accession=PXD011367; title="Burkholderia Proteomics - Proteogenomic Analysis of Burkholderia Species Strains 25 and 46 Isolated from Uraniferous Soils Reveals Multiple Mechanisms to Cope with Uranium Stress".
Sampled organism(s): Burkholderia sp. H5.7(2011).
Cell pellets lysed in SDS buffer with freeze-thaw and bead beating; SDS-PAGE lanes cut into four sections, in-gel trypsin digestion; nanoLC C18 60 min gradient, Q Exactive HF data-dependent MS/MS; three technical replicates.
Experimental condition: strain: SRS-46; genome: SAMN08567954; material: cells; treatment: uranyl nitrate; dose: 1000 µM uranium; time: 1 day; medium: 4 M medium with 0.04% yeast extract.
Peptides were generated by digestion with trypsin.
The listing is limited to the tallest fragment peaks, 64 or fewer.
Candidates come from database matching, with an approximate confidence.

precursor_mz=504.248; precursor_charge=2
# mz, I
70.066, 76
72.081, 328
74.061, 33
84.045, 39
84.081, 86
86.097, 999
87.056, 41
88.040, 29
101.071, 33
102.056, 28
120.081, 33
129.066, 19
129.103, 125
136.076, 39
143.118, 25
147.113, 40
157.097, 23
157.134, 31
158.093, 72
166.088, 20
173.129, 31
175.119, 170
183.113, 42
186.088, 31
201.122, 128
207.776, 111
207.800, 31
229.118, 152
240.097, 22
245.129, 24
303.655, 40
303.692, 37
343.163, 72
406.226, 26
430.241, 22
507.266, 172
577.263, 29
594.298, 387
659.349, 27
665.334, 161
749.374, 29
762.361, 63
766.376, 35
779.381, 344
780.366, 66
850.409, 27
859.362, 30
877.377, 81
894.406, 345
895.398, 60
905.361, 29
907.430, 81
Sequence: IDNASGQFR
Confidence: 0.99
Modifications: none
Elemental formula: C42H66N14O15
Calculated mass: 1006.4832 Da
Bonds covered: 6 of 8
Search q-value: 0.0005
Stretches of unproven order: G6-F8
Ion assignments:
mz,ion
84.045,imm(Q-NH3)
86.097,imm(L/I)
87.056,imm(N)
88.040,imm(D)
101.071,imm(Q)
120.081,imm(F)
158.093,y1-NH3
175.119,y1
186.088,int NA
201.122,a2
229.118,b2
343.163,b3
507.266,y4
594.298,y5
665.334,y6
779.381,y7
877.377,y8-NH3
894.406,y8